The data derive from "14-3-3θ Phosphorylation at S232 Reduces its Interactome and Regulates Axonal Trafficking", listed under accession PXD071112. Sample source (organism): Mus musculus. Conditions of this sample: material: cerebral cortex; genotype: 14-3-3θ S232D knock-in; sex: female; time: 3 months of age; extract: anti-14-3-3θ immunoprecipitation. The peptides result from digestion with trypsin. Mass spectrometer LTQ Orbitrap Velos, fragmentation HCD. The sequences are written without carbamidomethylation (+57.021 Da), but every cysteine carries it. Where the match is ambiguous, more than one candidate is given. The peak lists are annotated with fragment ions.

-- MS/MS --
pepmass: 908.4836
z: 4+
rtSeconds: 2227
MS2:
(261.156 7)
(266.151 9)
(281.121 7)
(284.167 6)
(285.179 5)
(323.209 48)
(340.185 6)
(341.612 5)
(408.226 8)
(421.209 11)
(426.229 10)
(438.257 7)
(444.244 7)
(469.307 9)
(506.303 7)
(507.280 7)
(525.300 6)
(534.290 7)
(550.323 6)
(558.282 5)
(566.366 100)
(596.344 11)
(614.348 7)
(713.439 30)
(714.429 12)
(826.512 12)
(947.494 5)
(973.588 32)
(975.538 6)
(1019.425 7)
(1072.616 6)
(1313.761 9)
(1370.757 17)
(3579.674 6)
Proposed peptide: no confident match
Neutral mass: 3629.905 Da